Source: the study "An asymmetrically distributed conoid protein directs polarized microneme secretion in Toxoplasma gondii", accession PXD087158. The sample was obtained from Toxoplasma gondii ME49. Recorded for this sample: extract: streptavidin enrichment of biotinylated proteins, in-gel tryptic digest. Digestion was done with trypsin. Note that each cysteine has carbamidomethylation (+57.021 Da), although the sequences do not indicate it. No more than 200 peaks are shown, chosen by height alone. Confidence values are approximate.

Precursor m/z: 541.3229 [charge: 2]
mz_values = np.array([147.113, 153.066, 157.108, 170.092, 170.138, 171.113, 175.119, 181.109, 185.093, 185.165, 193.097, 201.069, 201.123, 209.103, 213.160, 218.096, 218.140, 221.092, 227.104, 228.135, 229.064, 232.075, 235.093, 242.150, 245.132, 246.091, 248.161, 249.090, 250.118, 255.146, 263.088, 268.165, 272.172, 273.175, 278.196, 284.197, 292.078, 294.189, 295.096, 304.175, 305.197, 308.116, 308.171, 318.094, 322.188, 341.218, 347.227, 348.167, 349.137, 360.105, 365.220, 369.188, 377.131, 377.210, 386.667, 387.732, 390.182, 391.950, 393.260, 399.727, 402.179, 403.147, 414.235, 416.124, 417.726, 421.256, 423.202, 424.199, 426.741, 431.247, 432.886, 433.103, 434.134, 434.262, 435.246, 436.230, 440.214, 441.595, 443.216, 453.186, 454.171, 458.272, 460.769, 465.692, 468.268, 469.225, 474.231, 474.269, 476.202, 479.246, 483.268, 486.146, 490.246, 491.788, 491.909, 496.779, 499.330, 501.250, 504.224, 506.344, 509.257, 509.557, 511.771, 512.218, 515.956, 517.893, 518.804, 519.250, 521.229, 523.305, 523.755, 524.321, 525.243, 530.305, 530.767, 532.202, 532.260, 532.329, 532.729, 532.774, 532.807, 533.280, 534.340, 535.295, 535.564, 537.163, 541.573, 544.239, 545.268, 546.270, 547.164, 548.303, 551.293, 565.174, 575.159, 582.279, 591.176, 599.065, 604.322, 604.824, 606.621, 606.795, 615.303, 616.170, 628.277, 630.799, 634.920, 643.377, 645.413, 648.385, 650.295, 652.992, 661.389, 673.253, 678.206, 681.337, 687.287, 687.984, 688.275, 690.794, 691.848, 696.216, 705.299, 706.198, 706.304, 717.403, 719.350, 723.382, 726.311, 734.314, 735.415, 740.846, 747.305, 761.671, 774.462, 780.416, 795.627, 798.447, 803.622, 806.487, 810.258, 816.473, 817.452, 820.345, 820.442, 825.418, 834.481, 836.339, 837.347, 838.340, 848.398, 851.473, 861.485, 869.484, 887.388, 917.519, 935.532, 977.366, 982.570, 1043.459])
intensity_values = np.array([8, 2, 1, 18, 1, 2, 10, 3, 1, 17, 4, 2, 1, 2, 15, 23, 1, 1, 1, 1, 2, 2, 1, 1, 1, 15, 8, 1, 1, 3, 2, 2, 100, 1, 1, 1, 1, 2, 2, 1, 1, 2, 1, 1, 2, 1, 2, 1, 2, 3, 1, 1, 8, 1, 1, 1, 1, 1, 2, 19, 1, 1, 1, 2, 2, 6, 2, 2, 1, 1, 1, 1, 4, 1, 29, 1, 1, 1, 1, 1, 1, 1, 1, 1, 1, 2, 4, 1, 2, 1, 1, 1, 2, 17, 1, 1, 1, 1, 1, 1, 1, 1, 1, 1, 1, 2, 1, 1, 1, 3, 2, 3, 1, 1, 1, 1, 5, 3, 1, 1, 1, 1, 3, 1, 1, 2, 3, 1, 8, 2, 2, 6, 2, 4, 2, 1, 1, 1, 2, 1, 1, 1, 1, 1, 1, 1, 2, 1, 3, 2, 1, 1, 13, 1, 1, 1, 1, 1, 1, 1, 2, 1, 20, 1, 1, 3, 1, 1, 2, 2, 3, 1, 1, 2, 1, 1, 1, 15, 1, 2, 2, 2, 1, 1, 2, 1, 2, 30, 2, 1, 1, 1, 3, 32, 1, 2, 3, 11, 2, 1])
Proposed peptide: VLAHLNSVTK
Probability correct: 99%
PTMs: none
Calculated mass: 1080.6291 Da
Precursor mass error: +1.9 ppm
Backbone bonds with an ion: 9 of 9
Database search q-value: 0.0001
Source protein: Heat shock protein HSP60 (HSP60, A0A125YNH2)
Protein's organism: Toxoplasma gondii
Ions assigned: 147.113 = y1, 185.165 = a2, 213.160 = b2, 248.161 = y2, 284.197 = b3, 322.188 = LAH internal, 347.227 = y3, 393.260 = a4, 399.727 = y7 2+, 414.235 = LNSV internal, 421.256 = b4, 434.262 = y4, 435.246 = y8 2+, 436.230 = AHLN internal, 468.268 = b9 2+, 491.788 = y9 2+, 506.344 = a5, 532.807 = p-NH3 2+, 534.340 = b5, 548.303 = y5, 643.377 = y6-H2O, 648.385 = b6, 661.389 = y6, 717.403 = b7-H2O, 735.415 = b7, 798.447 = y7, 806.487 = a8, 816.473 = b8-H2O, 817.452 = b8-NH3, 834.481 = b8, 851.473 = y8-H2O, 869.484 = y8, 917.519 = b9-H2O, 935.532 = b9, 982.570 = y9